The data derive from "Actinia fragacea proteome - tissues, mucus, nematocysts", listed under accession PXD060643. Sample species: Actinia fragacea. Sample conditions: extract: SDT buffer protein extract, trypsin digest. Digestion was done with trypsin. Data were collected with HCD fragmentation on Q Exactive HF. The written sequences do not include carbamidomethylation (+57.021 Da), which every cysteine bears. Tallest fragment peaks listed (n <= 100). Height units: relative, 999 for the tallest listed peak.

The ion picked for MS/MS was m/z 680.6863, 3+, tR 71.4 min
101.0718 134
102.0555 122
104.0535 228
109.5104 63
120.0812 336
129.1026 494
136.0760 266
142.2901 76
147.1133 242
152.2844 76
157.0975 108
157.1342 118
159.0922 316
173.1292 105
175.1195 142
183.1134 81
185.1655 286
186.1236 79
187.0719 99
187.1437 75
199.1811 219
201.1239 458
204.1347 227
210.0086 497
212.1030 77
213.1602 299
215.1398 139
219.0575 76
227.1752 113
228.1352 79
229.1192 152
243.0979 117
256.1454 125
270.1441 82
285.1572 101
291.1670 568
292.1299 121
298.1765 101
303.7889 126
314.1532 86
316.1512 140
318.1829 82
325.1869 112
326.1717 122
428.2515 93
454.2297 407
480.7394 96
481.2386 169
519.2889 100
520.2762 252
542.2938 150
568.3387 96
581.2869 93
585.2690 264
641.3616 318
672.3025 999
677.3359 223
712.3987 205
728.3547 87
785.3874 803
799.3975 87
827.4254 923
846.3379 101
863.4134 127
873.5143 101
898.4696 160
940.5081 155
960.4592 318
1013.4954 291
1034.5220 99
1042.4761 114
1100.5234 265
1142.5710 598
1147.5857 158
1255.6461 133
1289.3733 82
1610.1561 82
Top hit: KVEAGGVADLSDIISMYSGK
Confidence: 0.99
Close rivals: none found
Theoretical neutral mass: 2039.0245 Da; Mass error: +6.2 ppm; Intensity explained: 61%; Neutral mass: 2039.037 Da
Fragment assignments:
| m/z | ion |
|---|---|
| 672.3025 | y6 |
| 827.4254 | b9 |
| 785.3874 | y7 |
| 1142.5710 | b12 |
| 291.1670 | y3 |
| 129.1026 | y1-H2O |
| 201.1239 | LS internal |
| 454.2297 | y4 |
| 641.3616 | b7 |
| 1013.4954 | y9 |
| 136.0760 | Imm-Y |
| 1100.5234 | y10 |
| 585.2690 | y5 |
| 147.1133 | y1 |
| 104.0535 | Imm-M |
| 204.1347 | y2 |
| 199.1811 | II-CO internal |
| 712.3987 | b8 |
| 898.4696 | y8 |
| 940.5081 | b10 |
| 229.1192 | VE internal |
| 542.2938 | b6 |
| 316.1512 | DLS internal |
| 1255.6461 | b13 |
| 102.0555 | Imm-E |
| 227.1752 | II internal |
| 157.0975 | GV internal |
| 173.1292 | LS-CO internal |
| 285.1572 | AGGV internal |
| 187.0719 | AD internal |
| 428.2515 | b4 |
| 183.1134 | LS-H2O internal |
| 228.1352 | GVA internal |
| 186.1236 | y2-H2O |